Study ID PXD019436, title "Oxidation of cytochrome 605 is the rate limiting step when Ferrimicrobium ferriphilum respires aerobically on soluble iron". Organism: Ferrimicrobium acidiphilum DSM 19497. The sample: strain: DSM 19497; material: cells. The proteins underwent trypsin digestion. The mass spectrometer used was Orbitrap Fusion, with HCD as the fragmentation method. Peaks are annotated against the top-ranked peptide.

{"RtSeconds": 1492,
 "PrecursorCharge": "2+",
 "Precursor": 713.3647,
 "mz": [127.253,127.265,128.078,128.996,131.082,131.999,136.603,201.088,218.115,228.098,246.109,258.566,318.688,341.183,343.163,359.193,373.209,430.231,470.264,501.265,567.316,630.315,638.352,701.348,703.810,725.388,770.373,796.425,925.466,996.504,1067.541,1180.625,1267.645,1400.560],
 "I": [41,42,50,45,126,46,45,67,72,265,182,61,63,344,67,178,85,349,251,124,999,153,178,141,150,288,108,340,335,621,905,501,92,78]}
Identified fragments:
373.209 → y3
470.264 → y4
567.316 → y5
638.352 → y6
725.388 → y7
796.425 → y8
925.466 → y9
996.504 → y10
1067.541 → y11
1180.625 → y12
246.109 → b2
359.193 → b3
430.231 → b4
501.265 → b5
630.315 → b6
701.348 → b7
228.098 → b2-H2O
341.183 → b3-H2O
770.373 → b8-H2O
131.082 → a1
218.115 → a2
201.088 → int. AE
343.163 → int. AAEA
Ranking:
#1 [Carbamidomethyl]-TSIAAEASAPPPEK (prob. 75%)
#2 something unlisted (prob. 25%)